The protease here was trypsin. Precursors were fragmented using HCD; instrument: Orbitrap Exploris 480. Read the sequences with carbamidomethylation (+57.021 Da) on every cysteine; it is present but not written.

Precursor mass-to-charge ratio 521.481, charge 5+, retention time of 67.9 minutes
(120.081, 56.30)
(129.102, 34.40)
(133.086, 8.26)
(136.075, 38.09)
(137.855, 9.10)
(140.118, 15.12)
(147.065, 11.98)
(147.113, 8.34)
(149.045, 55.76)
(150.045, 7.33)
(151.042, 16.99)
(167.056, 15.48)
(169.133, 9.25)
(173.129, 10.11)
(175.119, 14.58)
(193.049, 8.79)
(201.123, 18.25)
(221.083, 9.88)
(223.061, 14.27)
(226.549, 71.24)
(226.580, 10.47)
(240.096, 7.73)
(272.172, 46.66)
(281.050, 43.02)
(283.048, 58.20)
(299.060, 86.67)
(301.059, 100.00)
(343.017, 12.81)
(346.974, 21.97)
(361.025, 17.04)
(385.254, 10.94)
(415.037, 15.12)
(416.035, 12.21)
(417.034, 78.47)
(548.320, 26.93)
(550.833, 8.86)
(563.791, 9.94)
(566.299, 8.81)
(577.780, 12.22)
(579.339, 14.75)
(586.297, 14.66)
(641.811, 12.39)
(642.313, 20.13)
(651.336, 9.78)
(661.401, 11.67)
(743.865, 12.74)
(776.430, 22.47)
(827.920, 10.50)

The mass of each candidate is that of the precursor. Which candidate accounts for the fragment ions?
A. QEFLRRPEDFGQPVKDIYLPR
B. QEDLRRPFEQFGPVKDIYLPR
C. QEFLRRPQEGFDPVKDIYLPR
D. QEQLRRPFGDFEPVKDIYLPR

Final answer: B, QEDLRRPFEQFGPVKDIYLPR.

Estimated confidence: 99%
Peak annotations:
175.12 y1
272.17 y2
385.25 y3
548.32 y4
661.40 y5
776.43 y6
550.83 y9 2+
579.34 y10 2+
642.31 b5
586.30 b9 2+
240.10 b2-H2O
577.78 b9-NH3 2+
641.81 b10-NH3 2+
743.87 b12-NH3 2+
120.08 Imm-F
136.08 Imm-Y